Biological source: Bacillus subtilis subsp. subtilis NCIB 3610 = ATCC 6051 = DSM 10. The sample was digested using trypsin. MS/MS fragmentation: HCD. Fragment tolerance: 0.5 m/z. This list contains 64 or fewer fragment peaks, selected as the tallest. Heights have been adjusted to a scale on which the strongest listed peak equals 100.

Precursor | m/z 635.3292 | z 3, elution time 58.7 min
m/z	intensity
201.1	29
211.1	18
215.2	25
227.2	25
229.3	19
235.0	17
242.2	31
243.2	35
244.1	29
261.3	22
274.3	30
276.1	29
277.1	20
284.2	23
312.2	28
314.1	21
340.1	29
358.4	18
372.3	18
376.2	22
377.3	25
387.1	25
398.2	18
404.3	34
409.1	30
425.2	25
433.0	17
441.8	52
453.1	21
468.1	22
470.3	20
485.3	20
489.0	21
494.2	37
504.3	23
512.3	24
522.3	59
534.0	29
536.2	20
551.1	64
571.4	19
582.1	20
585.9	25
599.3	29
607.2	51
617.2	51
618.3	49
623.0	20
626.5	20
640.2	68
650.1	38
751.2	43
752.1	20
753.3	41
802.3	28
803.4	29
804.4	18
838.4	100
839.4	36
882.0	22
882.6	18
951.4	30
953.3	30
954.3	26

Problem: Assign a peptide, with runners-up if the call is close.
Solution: QGDPIELEALSTVFQEK
Match probability: 99%

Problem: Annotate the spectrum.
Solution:
276.1: y2
376.2: y6^2
387.1: y3-NH3
398.2: b4
404.3: y3
441.8: b8^2
494.2: b5-NH3
551.1: y4
640.2: b6
650.1: y5
751.2: y6 or b14^2
753.3: b7
802.3: y14^2
838.4: y7
839.4: y7 13C
951.4: y8
953.3: b9

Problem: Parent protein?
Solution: Polyketide synthase PksL (pksL, Q05470), residues 3181 to 3197.

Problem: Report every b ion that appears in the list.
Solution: b4, b6, b7, b8 and b9.

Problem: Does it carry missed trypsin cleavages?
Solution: There are none.